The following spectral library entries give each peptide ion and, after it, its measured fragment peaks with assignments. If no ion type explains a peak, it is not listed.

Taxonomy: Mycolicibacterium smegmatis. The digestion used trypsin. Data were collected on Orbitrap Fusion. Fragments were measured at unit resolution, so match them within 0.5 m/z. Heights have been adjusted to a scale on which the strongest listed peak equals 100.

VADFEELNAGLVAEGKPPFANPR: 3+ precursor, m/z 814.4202
120.17 (9) <imm(F)>
143.10 (23) <a2>
175.16 (21) <y1>
272.16 (16) <y2>
286.23 (37) <b3>
399.90 (16) <y7²⁺>
405.21 (9) <a4>
457.22 (9) <y4>
592.32 (13) <y11²⁺>
701.48 (10) <y6>
727.27 (12) <y14²⁺>
762.55 (15) <y15²⁺>
798.51 (100) <y7>
799.41 (44) <y7 M+1>
819.77 (19) <y16²⁺>
876.27 (24) <y17²⁺>
926.61 (9) <y8>
983.63 (24) <y9>
984.51 (13) <y9 M+1>
989.49 (15) <b9>
1004.98 (10) <y19²⁺>
1112.72 (22) <y10>
1113.67 (15) <y10 M+1>
1183.67 (19) <y11>
1282.80 (12) <y12>
How sure: 0.99

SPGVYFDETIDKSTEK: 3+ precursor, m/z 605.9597
120.24 (22) <imm(F)>
129.14 (59) <y1-H2O>
136.11 (100) <imm(Y)>
147.07 (40) <y1>
157.10 (77) <a2>
171.15 (14) <b4²⁺>
185.13 (59) <b2>
224.06 (17) <b3-H2O>
242.19 (55) <b3>
276.18 (14) <y2>
313.20 (29) <a4>
341.11 (16) <b4>
377.17 (11) <y3>
410.88 (10) <y7²⁺>
461.40 (60) <y8²⁺>
464.21 (30) <y4>
583.51 (18) <y10²⁺>
592.38 (34) <y5>
593.29 (10) <y5 M+1>
657.03 (37) <y11²⁺>
707.44 (44) <y6>
708.40 (18) <y6 M+1>
738.65 (51) <y12²⁺>
816.74 (48) <y14²⁺>
820.45 (29) <y7>
921.56 (73) <y8>
922.58 (40) <y8 M+1>
1050.52 (17) <y9>
1165.53 (26) <y10>
1166.53 (19) <y10 M+1>
1312.67 (14) <y11>
How sure: 0.99